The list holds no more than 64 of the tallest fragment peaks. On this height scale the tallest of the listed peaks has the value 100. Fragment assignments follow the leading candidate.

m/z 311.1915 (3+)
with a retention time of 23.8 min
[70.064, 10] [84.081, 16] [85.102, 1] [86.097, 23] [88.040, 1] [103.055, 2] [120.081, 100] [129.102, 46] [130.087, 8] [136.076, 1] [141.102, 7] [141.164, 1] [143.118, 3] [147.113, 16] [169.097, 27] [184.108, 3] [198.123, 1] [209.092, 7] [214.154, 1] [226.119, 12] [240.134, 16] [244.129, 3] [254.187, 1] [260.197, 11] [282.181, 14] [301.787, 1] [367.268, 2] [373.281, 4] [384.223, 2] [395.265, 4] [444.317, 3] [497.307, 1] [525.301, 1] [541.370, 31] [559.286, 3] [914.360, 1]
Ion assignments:
70.064  imm P
84.081  imm K-17
86.097  imm L/I
88.040  imm D
120.081  imm F
129.102  y1-18
130.087  y1-17
141.102  internal PA-28
147.113  y1
169.097  internal PA
244.129  internal DK
260.197  y2
282.181  internal PAI
373.281  y3
384.223  b7-18^2
395.265  internal PAII
444.317  y4
541.370  y5
559.286  b5
Best match: FDKPAIIK (almost certain, 99%)
PTMs: none; Theoretical neutral mass: 930.5539 Da; Precursor mass error: -1.3 ppm; Intensity explained: 85%; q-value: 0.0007; Precursor neutral mass: 930.553 Da; Order not fixed by the main ion series: F1-K3

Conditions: The sample analysed here came from Sordaria macrospora. Recorded for this sample: strain: R19027 (wild type); genotype: wild type; genome: PRJNA391581; material: mycelium; time: 7 days; medium: BMM liquid medium; method: trypsin digestion, pH 8. Proteins were subjected to digestion with trypsin.